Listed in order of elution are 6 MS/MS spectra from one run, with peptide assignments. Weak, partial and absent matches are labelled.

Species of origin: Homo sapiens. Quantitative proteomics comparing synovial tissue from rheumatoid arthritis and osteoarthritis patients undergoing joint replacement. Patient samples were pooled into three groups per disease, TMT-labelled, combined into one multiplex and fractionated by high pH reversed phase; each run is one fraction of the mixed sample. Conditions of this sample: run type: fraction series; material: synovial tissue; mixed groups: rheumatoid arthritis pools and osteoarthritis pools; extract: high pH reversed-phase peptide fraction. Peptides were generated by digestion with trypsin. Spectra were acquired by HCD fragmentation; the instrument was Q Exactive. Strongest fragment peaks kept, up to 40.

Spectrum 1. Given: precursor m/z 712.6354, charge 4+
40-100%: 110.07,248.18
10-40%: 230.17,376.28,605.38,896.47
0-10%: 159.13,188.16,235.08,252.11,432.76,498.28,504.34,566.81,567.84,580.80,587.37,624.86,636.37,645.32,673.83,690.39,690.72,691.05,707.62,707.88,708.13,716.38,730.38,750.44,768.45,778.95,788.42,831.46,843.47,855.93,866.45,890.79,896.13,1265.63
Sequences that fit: unassigned
Measured neutral mass: 2846.512 Da

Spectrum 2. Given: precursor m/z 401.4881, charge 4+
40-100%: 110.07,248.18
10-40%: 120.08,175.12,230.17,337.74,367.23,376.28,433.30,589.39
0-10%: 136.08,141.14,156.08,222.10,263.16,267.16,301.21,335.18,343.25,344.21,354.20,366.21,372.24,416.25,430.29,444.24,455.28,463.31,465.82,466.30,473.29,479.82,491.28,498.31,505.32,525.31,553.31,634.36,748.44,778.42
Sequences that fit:
1. [TMT6plex]-WHPGAHVGVGK[TMT6plex] (0.95)
Theoretical neutral mass: 1601.9196 Da | Precursor error: +2.3 ppm | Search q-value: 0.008 | Protein's organism: Homo sapiens | Measured neutral mass: 1601.923 Da | Stretches of unproven order: P3-G4, H6-V7, G8-V9
Annotated peaks: 110.07 = H immonium, 230.17 = whole tag, 354.20 = b4²⁺, 376.28 = y1, 416.25 = b1, 433.30 = y2, 553.31 = b2, 589.39 = y4, 778.42 = b5

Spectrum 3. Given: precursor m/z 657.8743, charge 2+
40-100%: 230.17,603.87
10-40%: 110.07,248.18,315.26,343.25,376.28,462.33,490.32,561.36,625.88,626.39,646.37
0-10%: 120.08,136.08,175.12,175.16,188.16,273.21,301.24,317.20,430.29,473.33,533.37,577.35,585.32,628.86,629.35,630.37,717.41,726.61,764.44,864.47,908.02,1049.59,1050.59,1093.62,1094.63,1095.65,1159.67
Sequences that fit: not identified
Measured neutral mass: 1313.734 Da

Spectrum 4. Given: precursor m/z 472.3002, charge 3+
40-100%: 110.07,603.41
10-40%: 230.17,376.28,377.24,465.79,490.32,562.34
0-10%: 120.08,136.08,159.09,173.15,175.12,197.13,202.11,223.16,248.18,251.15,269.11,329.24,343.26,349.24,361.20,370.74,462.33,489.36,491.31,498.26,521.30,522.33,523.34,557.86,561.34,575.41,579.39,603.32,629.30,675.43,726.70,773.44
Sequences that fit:
1. [TMT6plex]-FLLHLADK[TMT6plex] (0.85)
2. something unlisted (0.15)
Theoretical neutral mass: 1413.8750 Da | Precursor error: +2.7 ppm | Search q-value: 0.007 | Protein's organism: Homo sapiens | Measured neutral mass: 1413.879 Da | Stretches of unproven order: A6-D7
Annotated peaks: 110.07 = H immonium, 120.08 = F immonium, 223.16 = int LH-CO, 230.17 = whole tag, 251.15 = int LH, 349.24 = a1, 370.74 = b4²⁺, 376.28 = y1, 377.24 = b1, 462.33 = a2, 490.32 = b2, 562.34 = y3, 575.41 = a3, 603.41 = b3, 675.43 = y4

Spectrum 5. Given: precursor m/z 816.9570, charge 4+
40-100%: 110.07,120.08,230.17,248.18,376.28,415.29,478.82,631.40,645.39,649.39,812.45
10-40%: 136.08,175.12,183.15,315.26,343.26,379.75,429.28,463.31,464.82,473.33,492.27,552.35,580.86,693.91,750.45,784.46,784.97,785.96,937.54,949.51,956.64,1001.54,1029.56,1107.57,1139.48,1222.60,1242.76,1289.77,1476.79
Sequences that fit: none found
Measured neutral mass: 3263.799 Da

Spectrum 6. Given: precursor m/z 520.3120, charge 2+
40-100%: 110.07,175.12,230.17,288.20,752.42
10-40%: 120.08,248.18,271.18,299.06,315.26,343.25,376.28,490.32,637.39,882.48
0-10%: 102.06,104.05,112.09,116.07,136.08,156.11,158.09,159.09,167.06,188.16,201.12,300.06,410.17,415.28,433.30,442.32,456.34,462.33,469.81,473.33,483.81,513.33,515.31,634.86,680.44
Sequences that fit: no peptide assigned
Measured neutral mass: 1038.609 Da